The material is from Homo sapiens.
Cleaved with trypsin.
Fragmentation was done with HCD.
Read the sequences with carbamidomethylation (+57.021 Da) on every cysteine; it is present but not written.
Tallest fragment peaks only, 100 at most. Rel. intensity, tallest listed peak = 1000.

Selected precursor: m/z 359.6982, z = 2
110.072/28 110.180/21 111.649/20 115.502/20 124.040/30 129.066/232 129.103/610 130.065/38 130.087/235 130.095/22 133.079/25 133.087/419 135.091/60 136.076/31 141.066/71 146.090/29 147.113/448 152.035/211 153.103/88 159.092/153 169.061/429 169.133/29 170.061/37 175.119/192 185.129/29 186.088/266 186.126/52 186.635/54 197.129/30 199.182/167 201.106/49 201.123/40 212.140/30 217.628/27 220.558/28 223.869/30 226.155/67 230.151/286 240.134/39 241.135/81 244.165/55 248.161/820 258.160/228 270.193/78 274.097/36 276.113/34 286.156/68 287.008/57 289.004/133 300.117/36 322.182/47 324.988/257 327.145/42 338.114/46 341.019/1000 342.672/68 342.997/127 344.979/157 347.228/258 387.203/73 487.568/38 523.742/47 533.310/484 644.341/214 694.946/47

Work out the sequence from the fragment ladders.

The precursor at m/z 359.6982 with charge 2+ has a neutral mass of 717.382 Da.

y ladder, read from the C-terminal end, beginning with water plus a proton (19.018):
y1 147.113: +128.095 = K
y2 248.161: +101.048 = T
y3 347.228: +99.067 = V
y4 533.310: +186.082 = W
From the final y ion to the whole peptide (MH+): 185.08 = maybe A + N, or G + Q; order not shown

Putting the steps together: [185.08]WVTK. This is not a full sequence.

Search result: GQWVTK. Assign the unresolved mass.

GQ accounts for the 185.08 gap (calc. 185.080).
The peptide's calculated mass is 717.381 Da.

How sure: highly likely, 90%
Marked peaks: y1-H2O at 129.103; y1-NH3 at 130.087; y1 at 147.113; imm. W at 159.092; b2-NH3 at 169.061; b2 at 186.088; y2-H2O at 230.151; y2 at 248.161; y5-H2O 2+ at 322.182; y3 at 347.228; internal WVT at 387.203; y4 at 533.310; y5-NH3 at 644.341